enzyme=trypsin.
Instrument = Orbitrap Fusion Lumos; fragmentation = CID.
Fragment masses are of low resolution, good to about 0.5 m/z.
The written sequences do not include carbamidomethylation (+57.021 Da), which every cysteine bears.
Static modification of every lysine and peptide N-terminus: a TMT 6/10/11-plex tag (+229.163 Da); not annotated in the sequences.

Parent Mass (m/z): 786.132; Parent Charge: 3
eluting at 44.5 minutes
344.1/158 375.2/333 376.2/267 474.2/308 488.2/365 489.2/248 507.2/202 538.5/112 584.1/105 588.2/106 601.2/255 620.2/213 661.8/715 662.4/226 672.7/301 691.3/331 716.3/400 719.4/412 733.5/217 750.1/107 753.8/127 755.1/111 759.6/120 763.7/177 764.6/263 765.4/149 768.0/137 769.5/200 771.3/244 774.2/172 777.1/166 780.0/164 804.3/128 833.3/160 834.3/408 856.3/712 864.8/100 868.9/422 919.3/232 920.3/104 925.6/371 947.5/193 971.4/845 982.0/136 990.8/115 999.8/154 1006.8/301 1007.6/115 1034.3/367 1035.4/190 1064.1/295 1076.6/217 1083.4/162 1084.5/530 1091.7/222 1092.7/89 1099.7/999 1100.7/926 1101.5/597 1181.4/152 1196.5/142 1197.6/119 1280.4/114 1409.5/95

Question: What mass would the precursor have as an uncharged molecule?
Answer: Computed: 2355.374 Da. Method: (m/z − 1.00728) × 3.

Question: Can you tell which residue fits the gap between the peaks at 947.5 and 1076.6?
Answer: The peaks are 129.1 apart, matching glutamate (E) with residue mass 129.0.

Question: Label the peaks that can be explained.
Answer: 344.1 [b1], 507.2 [b2], 588.2 [y6²⁺], 620.2 [b3], 661.8 [y7²⁺], 691.3 [b4], 719.4 [y8²⁺], 733.5 [y2], 777.1 [y9²⁺], 780.0 [parent-H2O³⁺], 804.3 [b5], 833.3 [y10²⁺], 834.3 [y3], 868.9 [y11²⁺], 919.3 [b6], 920.3 [b6 iso1], 925.6 [y12²⁺], 947.5 [y4], 982.0 [b13-H2O²⁺], 990.8 [b13²⁺], 1006.8 [y13²⁺], 1034.3 [b7], 1035.4 [b7 iso1], 1076.6 [y5], 1181.4 [b8], 1280.4 [b9], 1409.5 [b10]

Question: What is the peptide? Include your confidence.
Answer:
* NYIALDDFVEITKK, probability 99%

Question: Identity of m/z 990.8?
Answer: Ion: b13²⁺. m/z: 990.8. Corresponds to the first 13 residues (NYIALDDFVEITK), charge 2+.

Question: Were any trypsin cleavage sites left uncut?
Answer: Number missed: 1, directly after K13.